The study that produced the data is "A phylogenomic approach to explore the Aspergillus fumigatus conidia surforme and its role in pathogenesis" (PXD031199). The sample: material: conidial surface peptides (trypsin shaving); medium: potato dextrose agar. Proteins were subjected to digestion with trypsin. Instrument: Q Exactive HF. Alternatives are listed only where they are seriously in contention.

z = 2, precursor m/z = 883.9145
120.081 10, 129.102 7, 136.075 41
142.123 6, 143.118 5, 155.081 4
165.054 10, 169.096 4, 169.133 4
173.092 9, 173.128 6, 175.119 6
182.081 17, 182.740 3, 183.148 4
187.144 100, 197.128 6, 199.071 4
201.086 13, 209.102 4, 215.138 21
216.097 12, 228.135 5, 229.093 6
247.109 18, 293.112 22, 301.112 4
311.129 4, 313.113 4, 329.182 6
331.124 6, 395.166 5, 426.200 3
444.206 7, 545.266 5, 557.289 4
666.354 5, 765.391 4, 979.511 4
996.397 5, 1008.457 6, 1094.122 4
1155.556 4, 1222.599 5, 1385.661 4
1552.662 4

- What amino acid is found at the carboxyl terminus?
  Tyrosine, i.e. Y.

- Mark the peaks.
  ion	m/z
y1 +Y	182.081
y2 +E	311.129
y9	996.397
y14	1552.662
b2 +TI	215.138
b3 +N	329.182
b5 +TD	545.266
b9	979.511
b12 +GEG	1222.599
b13 +Y	1385.661
y2-H2O	293.112
b2-H2O	197.128
a2	187.144
AE-CO internal	173.092
AE internal	201.086
HA internal	209.102
NT internal	216.097
IN internal	228.135
NTD-H2O internal	313.113
NTD internal	331.124
HAGE internal	395.166
INTD internal	444.206
Imm-Y	136.075

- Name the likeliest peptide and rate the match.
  {"TINTDIIHAGEGYAEY": 0.95}